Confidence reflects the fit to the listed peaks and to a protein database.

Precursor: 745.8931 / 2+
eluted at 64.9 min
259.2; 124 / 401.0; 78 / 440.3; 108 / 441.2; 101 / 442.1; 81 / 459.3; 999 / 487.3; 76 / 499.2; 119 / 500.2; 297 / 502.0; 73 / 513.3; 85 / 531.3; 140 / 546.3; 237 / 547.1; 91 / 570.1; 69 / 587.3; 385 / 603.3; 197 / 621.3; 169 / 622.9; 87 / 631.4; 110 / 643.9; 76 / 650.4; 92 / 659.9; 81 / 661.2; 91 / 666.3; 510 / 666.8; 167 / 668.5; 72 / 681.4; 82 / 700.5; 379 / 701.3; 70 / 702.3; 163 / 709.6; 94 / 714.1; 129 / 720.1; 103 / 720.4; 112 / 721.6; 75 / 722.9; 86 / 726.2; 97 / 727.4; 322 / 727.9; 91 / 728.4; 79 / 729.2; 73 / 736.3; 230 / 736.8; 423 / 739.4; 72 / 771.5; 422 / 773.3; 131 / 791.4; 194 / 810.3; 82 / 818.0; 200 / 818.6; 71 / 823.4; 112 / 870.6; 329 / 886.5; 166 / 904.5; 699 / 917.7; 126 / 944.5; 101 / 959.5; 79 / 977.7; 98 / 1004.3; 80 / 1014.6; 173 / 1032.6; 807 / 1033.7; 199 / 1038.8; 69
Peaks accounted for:
459.3: y4
587.3: y5 +Q
700.5: y6 +L
771.5: y7 +A
870.6: y8 +V
659.9: y12^2
621.3: b6
720.4: b7 +V
791.4: b8 +A
904.5: b9 +L
1032.6: b10 +Q
603.3: b6-18
702.3: b7-18
773.3: b8-18
886.5: b9-18
1014.6: b10-18
736.8: parent-18^2
701.3: y6+i
1033.7: b10+i
Leading candidate: ATYGEVVALQPTNK [0.90]
Molecular formula: C66H107N17O22; Calculated monoisotopic mass: 1489.7777 Da; Explained intensity: 53%; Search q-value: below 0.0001; Protein: peptidylprolyl isomerase (AB1Y20_003239, A0AB34JB02); Precursor neutral mass: 1489.772 Da

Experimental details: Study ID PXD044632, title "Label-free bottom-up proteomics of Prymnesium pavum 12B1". Organism(s): Prymnesium parvum. Experimental condition: strain: 12B1; material: lyophilized cell pellet; extract: tryptic peptides (urea/SDS lysate). Protease: trypsin. Fragment spectra were generated by CID and measured on Orbitrap Fusion. Low-resolution MS/MS; allow 0.5 m/z on fragment masses.